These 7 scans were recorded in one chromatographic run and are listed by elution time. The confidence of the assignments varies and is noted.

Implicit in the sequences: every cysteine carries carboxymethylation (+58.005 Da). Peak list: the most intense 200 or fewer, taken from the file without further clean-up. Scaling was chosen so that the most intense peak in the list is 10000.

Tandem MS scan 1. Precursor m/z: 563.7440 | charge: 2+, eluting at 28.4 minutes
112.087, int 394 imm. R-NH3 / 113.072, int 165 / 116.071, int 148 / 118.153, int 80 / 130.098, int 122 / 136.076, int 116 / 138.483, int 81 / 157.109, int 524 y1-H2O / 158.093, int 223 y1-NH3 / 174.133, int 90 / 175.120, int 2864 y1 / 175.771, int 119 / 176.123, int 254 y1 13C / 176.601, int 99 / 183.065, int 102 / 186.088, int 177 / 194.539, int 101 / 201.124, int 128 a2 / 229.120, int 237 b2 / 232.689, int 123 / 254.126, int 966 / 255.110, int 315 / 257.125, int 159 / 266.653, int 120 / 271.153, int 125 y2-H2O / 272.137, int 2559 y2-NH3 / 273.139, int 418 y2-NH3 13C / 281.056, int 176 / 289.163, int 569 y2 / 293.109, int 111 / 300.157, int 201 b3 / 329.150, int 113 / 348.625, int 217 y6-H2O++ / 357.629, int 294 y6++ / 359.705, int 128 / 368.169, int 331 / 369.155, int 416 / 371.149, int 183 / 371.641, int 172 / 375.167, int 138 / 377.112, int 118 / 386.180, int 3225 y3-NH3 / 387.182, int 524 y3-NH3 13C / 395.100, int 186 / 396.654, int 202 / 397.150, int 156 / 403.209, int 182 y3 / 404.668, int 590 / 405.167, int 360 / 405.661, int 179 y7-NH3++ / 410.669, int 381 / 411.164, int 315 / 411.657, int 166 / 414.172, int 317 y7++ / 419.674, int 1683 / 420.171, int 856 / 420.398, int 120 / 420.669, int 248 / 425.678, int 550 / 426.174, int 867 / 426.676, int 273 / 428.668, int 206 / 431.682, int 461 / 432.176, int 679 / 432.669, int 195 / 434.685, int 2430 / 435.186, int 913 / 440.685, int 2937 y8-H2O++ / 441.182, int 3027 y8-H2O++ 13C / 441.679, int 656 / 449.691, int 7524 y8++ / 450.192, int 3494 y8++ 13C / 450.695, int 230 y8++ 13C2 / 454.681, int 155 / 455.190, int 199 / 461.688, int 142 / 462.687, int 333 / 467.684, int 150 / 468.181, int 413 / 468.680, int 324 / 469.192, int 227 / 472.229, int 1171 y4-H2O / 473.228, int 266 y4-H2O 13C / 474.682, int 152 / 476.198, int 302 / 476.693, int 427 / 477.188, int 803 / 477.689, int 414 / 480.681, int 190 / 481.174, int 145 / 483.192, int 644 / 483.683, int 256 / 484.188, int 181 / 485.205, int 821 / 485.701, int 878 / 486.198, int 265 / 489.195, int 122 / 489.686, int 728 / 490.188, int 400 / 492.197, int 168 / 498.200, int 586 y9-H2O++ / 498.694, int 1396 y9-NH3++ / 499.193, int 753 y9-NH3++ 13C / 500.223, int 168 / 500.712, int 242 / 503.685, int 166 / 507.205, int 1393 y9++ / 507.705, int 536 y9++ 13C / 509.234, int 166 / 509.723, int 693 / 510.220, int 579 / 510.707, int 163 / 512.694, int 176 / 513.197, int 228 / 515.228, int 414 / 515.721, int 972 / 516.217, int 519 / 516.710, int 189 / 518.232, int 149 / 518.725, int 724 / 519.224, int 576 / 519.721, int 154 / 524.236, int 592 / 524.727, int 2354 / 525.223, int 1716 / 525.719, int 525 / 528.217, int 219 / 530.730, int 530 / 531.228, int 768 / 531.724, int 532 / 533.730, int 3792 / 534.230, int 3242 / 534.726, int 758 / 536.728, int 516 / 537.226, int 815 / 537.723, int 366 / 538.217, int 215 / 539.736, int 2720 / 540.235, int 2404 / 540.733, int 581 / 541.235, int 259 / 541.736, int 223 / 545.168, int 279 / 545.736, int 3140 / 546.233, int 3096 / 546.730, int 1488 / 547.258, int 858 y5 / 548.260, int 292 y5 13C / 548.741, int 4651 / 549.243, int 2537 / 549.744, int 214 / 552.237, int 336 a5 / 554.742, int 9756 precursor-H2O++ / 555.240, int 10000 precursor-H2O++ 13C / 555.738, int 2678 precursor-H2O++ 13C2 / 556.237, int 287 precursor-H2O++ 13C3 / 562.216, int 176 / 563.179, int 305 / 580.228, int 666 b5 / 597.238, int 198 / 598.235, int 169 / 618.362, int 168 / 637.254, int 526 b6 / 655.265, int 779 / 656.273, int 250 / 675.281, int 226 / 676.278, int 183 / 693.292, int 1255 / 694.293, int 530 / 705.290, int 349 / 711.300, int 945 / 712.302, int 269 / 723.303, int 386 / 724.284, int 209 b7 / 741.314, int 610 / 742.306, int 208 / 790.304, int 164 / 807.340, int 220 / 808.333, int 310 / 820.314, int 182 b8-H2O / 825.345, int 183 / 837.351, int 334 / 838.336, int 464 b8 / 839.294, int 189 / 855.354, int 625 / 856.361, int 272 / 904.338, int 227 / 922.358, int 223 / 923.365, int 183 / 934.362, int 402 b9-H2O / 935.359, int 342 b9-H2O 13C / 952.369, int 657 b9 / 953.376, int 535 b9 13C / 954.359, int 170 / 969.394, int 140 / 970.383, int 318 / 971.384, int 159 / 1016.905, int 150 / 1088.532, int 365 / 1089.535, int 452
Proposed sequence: IDALEGSNNR with a calcium ion in place of two protons (+37.947 Da) (unlocalised) [very likely]

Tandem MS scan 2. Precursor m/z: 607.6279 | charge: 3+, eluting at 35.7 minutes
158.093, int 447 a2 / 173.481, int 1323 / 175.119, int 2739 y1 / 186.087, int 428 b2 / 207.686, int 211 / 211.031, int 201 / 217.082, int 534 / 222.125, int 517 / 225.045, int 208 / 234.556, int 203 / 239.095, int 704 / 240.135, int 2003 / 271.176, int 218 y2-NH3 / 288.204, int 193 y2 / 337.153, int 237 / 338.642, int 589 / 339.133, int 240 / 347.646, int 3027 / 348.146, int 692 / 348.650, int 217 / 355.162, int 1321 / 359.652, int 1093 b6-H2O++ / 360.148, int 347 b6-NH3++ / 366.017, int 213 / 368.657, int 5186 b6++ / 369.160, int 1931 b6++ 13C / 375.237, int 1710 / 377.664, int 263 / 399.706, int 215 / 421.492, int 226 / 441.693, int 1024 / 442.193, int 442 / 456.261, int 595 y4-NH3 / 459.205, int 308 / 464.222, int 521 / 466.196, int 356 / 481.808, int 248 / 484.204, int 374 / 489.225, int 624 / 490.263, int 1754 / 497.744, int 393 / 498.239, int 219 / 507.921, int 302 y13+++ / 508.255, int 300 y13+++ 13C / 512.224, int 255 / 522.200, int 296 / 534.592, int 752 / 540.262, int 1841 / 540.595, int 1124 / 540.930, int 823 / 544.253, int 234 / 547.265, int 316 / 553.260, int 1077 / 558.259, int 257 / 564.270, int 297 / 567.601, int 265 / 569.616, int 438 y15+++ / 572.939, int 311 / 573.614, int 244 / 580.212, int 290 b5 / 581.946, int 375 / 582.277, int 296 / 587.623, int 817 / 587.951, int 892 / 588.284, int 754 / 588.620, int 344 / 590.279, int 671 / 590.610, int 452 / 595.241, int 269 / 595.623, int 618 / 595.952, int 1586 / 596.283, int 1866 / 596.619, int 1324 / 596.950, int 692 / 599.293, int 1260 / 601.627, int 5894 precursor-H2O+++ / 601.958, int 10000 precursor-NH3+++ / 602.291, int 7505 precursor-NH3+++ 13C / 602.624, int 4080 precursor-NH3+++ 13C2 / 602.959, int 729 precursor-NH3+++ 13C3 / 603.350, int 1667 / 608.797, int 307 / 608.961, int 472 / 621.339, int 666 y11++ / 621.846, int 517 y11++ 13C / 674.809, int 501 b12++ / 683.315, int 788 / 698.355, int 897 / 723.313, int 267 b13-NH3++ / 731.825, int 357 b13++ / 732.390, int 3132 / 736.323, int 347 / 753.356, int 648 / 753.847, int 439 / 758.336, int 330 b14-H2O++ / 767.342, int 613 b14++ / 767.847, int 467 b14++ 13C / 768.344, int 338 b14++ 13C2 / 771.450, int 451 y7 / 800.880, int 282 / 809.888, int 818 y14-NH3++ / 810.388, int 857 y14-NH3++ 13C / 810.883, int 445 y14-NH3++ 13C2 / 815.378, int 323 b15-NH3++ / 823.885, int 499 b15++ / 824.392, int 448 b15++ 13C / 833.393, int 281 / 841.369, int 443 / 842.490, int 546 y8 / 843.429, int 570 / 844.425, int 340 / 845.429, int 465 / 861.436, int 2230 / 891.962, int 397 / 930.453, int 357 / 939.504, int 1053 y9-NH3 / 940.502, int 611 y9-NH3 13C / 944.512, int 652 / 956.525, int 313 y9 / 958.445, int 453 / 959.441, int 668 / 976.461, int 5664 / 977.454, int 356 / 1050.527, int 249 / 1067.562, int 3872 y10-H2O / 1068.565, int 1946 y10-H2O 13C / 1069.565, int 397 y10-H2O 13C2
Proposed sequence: NANLERENAGLQNALR plus a calcium ion in place of two protons (+37.947 Da), site not determined [very likely]

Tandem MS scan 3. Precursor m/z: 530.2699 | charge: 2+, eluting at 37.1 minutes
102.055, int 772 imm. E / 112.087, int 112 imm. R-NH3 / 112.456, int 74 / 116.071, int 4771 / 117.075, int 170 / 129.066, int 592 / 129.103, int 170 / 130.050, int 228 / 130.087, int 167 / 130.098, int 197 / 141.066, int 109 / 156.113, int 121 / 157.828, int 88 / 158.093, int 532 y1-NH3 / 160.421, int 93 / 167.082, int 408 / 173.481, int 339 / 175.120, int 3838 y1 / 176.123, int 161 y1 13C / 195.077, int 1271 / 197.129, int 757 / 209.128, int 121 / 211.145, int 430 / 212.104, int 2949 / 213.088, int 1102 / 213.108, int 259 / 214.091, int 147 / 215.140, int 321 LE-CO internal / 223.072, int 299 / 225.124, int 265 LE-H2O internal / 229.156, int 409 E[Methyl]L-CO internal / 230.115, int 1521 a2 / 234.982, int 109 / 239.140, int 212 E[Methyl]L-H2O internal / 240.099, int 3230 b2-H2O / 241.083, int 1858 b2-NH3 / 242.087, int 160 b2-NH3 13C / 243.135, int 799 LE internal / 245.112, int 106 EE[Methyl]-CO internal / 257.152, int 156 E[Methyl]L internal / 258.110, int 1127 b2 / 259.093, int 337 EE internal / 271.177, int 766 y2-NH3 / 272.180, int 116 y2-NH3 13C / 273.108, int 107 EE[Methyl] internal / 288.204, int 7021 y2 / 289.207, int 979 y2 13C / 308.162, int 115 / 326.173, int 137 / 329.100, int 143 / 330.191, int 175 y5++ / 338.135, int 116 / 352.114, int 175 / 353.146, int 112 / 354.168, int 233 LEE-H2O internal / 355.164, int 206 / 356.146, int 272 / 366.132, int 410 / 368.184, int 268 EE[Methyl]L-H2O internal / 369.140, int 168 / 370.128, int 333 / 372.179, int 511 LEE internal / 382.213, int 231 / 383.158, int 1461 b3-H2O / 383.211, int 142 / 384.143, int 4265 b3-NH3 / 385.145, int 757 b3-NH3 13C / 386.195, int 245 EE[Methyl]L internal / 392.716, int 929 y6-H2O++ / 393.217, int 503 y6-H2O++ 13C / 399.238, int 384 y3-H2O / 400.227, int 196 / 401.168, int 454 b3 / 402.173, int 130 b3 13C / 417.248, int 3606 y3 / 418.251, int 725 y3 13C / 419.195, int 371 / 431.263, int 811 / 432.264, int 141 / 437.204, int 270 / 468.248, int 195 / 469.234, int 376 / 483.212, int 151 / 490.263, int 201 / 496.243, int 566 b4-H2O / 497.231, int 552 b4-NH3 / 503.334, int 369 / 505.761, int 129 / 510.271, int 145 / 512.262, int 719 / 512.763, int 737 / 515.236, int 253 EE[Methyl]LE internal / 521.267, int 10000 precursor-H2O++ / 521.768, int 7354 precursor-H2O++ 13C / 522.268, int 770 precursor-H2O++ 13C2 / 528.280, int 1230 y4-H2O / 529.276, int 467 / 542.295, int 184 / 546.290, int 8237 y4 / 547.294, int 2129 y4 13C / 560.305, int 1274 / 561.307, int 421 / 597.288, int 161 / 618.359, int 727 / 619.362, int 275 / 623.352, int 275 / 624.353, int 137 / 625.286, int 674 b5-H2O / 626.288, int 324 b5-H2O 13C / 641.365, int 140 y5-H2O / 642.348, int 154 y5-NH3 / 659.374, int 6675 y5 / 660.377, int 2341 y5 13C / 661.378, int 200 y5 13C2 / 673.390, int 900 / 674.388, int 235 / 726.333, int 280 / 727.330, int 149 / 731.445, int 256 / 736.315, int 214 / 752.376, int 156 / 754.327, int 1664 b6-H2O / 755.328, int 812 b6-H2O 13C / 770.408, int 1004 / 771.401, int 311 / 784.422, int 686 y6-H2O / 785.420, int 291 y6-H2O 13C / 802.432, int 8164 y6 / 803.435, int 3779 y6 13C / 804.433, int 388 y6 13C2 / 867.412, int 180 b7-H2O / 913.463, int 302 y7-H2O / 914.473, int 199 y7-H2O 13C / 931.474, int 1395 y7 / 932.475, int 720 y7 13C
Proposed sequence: QEE[Methyl]LEEIR [very likely]
Precursor mass error: +0.8 ppm; Explained intensity: 77%; Backbone bonds with an ion: 7 of 7

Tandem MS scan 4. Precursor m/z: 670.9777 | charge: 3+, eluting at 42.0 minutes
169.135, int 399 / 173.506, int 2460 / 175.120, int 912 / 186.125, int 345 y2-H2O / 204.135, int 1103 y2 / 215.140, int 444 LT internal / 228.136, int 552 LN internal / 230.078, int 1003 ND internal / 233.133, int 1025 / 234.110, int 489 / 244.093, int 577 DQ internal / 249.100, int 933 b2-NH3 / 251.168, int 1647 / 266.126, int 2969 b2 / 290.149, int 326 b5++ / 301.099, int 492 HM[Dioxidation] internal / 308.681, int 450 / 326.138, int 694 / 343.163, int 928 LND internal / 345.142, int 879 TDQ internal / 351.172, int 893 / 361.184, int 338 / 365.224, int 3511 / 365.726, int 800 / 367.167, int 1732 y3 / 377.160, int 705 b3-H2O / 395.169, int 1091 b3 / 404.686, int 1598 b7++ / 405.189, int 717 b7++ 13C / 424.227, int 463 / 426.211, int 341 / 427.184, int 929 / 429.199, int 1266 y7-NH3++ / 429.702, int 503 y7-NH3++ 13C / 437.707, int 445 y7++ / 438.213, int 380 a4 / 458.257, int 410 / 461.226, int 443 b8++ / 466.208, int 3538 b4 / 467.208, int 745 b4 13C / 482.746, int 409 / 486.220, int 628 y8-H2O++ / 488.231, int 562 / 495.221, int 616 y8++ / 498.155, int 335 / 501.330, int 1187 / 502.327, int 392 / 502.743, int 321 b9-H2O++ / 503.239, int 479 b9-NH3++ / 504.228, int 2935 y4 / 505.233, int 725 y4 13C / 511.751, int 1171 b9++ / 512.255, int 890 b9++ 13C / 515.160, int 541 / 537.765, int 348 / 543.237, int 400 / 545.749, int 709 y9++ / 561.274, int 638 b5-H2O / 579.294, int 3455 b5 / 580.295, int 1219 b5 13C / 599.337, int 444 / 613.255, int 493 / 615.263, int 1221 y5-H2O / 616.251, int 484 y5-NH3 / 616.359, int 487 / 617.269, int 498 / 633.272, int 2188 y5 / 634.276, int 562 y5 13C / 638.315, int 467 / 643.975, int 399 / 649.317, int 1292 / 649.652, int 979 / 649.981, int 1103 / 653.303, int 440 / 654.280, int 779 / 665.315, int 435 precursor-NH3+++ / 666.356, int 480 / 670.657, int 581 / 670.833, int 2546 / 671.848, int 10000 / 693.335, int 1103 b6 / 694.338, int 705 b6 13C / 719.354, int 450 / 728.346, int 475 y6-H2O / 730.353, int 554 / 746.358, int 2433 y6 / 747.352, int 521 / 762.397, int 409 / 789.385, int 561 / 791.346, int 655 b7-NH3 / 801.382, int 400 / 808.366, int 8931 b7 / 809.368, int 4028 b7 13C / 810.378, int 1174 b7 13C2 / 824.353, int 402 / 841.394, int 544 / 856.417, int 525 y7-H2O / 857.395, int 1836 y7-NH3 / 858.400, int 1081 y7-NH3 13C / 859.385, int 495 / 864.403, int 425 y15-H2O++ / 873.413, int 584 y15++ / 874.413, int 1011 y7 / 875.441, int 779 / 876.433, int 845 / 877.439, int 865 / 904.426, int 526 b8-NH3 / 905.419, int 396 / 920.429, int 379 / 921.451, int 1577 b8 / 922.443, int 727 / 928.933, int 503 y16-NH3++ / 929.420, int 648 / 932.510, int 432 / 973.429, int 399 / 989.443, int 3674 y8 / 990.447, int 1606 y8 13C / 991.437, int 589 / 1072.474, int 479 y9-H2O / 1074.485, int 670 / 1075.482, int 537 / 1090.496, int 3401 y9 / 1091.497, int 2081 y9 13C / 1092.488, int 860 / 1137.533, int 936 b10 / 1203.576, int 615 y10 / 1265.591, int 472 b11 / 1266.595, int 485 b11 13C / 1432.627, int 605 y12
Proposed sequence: HQEALNDLTDQLEHM[Dioxidation]GK [very likely]
Precursor mass error: +0.0 ppm; Explained intensity: 61%; Backbone bonds with an ion: 14 of 16

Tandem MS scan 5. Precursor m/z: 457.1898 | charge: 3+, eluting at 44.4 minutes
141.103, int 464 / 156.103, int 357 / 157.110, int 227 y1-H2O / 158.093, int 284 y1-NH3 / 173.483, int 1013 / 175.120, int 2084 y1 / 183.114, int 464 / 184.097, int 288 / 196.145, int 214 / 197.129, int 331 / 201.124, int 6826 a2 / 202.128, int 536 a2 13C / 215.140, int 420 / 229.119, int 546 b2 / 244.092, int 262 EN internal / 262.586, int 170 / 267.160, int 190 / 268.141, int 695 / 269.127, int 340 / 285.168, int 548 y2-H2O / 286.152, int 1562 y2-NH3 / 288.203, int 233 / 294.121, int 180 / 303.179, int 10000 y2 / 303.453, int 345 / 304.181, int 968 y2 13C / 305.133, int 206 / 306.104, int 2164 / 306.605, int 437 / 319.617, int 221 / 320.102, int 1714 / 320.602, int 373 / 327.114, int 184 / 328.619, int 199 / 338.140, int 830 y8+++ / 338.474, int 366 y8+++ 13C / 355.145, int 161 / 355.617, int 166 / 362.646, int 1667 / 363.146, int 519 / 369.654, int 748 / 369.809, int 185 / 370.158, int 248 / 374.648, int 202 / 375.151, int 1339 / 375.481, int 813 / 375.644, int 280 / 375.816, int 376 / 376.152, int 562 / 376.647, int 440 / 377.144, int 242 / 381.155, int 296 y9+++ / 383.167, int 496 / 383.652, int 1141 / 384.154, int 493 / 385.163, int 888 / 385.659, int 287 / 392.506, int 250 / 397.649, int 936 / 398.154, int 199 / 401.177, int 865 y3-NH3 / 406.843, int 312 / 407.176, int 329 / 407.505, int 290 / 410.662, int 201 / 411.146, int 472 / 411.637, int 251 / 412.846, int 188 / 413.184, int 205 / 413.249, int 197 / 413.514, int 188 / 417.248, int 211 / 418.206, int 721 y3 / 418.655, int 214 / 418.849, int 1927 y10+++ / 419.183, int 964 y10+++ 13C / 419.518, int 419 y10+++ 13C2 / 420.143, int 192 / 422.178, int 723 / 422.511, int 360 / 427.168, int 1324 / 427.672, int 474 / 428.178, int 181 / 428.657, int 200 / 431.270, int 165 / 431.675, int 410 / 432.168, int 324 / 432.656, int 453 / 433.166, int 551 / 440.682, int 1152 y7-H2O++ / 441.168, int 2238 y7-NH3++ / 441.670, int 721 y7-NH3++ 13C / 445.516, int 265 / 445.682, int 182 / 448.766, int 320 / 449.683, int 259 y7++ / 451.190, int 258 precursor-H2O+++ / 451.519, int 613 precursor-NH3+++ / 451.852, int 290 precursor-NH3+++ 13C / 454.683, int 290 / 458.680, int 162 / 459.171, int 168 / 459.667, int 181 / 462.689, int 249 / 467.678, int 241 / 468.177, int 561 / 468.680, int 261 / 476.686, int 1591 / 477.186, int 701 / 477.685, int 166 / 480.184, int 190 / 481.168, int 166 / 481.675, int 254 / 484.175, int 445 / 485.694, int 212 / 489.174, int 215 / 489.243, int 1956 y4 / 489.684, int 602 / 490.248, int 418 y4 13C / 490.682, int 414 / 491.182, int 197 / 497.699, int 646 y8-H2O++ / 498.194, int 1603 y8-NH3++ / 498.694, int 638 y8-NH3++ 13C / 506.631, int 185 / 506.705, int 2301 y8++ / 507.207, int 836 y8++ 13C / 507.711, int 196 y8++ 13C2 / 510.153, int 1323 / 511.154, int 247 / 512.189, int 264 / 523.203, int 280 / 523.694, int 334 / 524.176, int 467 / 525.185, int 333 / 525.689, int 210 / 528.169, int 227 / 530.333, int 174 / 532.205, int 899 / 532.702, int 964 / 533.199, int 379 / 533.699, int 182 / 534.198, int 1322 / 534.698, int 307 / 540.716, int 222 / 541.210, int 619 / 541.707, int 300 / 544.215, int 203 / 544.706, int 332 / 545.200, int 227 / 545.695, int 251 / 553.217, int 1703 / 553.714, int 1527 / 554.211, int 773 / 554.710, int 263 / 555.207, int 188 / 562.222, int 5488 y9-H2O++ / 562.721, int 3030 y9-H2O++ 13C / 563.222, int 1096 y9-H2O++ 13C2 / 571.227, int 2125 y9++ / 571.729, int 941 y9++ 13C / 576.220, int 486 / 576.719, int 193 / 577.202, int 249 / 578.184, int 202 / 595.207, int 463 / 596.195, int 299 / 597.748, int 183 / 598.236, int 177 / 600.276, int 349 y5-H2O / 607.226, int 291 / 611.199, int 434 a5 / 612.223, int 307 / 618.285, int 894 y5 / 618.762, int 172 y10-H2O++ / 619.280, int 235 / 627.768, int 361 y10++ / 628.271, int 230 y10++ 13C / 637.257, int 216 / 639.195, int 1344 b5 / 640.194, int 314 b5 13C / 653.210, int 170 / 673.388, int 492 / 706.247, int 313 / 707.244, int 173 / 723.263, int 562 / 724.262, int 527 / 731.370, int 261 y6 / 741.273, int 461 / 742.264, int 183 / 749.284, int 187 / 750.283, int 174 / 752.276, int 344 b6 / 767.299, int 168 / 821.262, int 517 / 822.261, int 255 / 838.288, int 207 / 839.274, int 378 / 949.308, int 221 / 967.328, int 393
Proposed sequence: DLENELEADQR with a calcium ion in place of two protons (+37.947 Da); the site is not settled [very likely]

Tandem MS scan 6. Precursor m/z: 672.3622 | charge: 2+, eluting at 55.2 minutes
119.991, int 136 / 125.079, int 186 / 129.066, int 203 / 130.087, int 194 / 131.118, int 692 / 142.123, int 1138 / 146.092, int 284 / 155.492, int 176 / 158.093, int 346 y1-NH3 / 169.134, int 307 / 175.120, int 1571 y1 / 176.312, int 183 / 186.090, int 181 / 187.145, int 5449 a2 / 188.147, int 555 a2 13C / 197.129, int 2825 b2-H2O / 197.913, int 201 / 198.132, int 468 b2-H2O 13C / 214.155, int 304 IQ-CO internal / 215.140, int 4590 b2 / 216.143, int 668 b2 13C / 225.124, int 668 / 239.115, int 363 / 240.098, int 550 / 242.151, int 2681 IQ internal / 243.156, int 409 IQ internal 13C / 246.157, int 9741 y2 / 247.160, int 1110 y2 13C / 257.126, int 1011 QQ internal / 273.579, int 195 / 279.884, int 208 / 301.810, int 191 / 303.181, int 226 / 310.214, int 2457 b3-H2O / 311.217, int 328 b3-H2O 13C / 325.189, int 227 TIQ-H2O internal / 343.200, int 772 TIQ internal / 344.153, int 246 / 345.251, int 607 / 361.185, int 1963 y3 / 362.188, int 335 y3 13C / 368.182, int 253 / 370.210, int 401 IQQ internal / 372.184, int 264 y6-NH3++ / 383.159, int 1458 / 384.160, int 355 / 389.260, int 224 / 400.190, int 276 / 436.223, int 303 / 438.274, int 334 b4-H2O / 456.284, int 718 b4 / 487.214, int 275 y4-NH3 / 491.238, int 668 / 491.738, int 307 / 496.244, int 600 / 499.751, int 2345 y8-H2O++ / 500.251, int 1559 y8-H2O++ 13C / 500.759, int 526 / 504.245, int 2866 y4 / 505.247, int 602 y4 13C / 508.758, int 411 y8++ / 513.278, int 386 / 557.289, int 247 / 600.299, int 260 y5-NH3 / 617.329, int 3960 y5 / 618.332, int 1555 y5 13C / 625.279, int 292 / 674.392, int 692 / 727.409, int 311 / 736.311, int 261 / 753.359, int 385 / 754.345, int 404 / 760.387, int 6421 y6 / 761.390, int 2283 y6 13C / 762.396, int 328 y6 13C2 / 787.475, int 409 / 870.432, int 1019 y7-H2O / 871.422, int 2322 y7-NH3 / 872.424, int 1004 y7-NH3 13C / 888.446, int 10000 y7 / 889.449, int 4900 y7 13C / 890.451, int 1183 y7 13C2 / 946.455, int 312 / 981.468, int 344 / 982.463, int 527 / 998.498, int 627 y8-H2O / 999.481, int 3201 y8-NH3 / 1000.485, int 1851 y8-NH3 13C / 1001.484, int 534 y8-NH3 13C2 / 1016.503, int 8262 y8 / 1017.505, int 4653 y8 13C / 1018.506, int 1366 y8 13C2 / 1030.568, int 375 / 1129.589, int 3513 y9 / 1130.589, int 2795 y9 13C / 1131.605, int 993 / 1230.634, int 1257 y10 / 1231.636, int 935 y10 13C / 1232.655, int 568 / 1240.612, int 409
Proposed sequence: ITIQQE[Methyl]LE[Methyl]DAR [very likely]
Precursor mass error: +0.4 ppm; Explained intensity: 85%; Backbone bonds with an ion: 10 of 10

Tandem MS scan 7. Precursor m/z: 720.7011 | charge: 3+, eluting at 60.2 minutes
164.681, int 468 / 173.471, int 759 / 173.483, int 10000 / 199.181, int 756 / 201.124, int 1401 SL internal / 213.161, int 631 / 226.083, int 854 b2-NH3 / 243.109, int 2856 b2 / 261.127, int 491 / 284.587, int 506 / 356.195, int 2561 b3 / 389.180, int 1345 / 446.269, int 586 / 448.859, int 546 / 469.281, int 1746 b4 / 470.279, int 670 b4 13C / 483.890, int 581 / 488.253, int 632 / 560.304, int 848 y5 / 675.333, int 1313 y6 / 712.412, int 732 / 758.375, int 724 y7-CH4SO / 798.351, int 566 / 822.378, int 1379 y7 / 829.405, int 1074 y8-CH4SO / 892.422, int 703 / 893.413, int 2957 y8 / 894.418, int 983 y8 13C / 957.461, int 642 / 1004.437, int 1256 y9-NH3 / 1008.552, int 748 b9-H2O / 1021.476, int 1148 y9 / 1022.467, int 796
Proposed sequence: NQLIIEIDSLQAM[Oxidation]N[Deamidated]DGLQK [toss-up]; or NQLIIEIDSLQAM[Oxidation]NDGLQ[Deamidated]K [long shot]
Positional isomers that this scan does not fully resolve.

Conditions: The specimen is from Mytilus edulis. The study examines a histidine-rich mussel foot protein (mefp-12) and its role in zinc-dependent assembly and curing of mussel adhesive plaques. Gel bands of mussel glue proteins were analysed by proteomics to identify proteins. Proteins were subjected to digestion with trypsin. For these measurements the instrument was Orbitrap Fusion.